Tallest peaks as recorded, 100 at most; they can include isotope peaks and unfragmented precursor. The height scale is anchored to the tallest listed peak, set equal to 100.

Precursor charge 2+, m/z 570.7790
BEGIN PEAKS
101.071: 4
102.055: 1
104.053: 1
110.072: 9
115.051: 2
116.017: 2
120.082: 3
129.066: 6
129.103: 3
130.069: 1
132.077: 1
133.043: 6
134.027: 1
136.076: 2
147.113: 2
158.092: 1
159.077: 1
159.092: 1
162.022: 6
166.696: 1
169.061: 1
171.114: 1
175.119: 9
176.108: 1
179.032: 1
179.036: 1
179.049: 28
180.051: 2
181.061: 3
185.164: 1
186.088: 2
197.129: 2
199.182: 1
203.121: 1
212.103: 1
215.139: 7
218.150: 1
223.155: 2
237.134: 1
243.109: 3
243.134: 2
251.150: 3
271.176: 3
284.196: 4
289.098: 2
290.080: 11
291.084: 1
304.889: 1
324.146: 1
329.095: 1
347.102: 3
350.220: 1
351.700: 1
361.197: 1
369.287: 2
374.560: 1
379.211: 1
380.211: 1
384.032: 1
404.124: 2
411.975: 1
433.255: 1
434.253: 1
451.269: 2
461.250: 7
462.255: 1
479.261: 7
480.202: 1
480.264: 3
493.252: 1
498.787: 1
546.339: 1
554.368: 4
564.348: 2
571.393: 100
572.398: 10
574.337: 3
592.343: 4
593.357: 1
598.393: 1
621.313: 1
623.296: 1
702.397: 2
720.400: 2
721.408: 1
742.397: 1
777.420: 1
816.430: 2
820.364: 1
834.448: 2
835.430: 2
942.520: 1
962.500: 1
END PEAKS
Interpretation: EIVHIQGGQC(+57.02) (99%)
Modifications: carbamidomethylation on C10 | Chemical formula: C47H77N15O16S | Precursor mass error: +3.6 ppm | Matched intensity: 41% | Bond coverage: 7 of 9 | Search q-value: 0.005 | Protein: Tubulin beta-1/beta-2 chain (TUBB1, P04690) | Residues: 3-12 | Protein's organism: Chlamydomonas reinhardtii | Neutral mass: 1139.543 Da | Specificity: one end was not made by the enzyme | Order taken from the database: E1-I2, V3-H4
Fragment matches: y1 = 179.049; y2-NH3 = 290.080; immonium H = 110.072; b4-H2O = 461.250; b4 = 479.261; a2 = 215.139; immonium C(cam) = 133.043; immonium Q = 101.071; b5 = 592.343; b5-H2O = 574.337; b4 isotope = 480.264; int HI = 251.150; y3-NH3 = 347.102; int QGG = 243.109; y4-NH3 = 404.124; b6-H2O = 702.397; b6 = 720.400; b8 = 834.448; y2-H2O = 289.098; a5 = 564.348; int GG = 115.051; a4 = 451.269; int QG = 186.088; y1 isotope = 180.051; int HI-CO = 223.155; b2 = 243.134; b8-H2O = 816.430; int IVH = 350.220; int HIQ = 379.211; b4-H2O isotope = 462.255; int QG-CO = 158.092; y2-NH3 isotope = 291.084; b9 = 962.500; int VH = 237.134; b6-H2O 2+ = 351.700; b6 isotope = 721.408; int HIQ isotope = 380.211; b7 = 777.420; a1 = 102.055

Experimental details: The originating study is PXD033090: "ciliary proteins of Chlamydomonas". Organism of origin: Chlamydomonas reinhardtii. Sample details: strain: 21gr (CC-1690, mt+); genotype: wild type; material: cilia. Cleavage enzyme: trypsin. How were the spectra acquired? On Q Exactive HF, using HCD.